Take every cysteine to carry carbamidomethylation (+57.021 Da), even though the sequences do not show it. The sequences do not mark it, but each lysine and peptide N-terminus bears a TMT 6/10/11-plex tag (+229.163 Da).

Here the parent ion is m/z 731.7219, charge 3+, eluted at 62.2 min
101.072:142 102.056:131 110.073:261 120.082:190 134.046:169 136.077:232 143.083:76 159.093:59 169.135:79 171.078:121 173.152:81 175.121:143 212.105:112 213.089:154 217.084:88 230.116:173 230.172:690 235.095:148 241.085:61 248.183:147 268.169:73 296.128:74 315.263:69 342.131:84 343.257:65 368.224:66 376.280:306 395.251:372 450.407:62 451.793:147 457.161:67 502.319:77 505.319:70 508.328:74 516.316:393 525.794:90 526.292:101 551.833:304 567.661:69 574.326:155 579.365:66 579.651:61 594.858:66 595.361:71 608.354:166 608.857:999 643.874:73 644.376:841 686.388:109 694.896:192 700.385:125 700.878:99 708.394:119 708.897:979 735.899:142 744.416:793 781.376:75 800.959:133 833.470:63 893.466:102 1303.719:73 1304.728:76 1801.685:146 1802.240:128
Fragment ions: y(1) (134.046), y(2) (235.095), b(3)++ (395.251), b(4)++ (451.793), b(5)++ (516.316), b(6)++ (551.833), b(7)++ (608.857), b(8)++ (644.376), b(9)++ (708.897), b(10)++ (744.416), b(11)++ (800.959), y(2)-H2O (217.084), b(9)-NH3++ (700.385), b(10)-NH3++ (735.899), internal TQ-H2O (212.105), internal TQ (230.116), immonium Q (101.072), immonium E (102.056), whole tag (230.172)
Interpretation: KSDLEANAEALTQETD (0.99)
PTMs: only the fixed ones
Formula: C86[13C]8H155N21[15N]2O36
Share of listed intensity explained: 59%
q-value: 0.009
Neutral mass: 2192.144 Da
Termini: one end was not made by the enzyme
Order taken from the database: K1-D3, T12-E14

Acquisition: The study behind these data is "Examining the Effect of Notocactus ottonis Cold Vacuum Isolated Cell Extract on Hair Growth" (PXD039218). Recorded for this sample: organism: Mus musculus; material: skin; treatment: vehicle (propylene glycol, ethanol, water); time: 1 week; fraction: 4. The proteins were cleaved with trypsin. Which instrument and fragmentation? Q Exactive and HCD.